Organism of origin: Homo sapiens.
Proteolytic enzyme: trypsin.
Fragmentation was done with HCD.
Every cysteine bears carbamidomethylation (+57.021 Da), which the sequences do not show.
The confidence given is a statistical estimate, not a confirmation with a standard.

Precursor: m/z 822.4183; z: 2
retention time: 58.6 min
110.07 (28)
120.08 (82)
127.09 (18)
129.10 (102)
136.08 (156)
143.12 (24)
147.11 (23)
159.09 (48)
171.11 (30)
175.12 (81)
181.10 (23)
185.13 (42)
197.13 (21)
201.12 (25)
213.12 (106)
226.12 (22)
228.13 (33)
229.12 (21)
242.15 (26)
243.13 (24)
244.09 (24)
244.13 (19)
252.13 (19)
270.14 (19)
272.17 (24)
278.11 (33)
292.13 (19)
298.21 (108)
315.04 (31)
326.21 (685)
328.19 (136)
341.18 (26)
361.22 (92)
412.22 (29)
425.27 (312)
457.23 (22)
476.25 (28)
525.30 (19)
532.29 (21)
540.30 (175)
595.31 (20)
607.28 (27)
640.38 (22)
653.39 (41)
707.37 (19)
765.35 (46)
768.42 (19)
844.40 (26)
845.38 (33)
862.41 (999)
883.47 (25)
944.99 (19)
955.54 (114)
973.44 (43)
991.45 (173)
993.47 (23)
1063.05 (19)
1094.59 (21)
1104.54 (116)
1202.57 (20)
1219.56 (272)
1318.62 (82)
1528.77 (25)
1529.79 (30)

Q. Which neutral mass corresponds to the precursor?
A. 1642.822 Da = 2 × (m/z − 1.00728).

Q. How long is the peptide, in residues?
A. The peptide is 15 residues long.

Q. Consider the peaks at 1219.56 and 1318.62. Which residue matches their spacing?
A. The separation is 99.06, consistent with valine (V) at residue mass 99.07.

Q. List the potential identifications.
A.
* [Acetyl]-AVLVDLEPGTMDSVR (prob. 99%)

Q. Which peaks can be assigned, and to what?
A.
862.41  y8
326.21  b3
425.27  b4
1219.56  y11
540.30  b5
991.45  y9
328.19  internal LVD
1104.54  y10
298.21  a3
213.12  b2
361.22  y3
1318.62  y12
175.12  y1
765.35  y7
973.44  y9-H2O
185.13  a2
653.39  b6
845.38  y8-NH3
476.25  y4
607.28  y5
844.40  y8-H2O
201.12  internal DL-CO
243.13  internal LE
457.23  internal VDLE
229.12  internal DL

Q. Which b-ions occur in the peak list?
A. b2, b3, b4, b5 and b6.

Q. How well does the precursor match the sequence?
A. Calculated m/z: 822.4191; error: -1.0 ppm.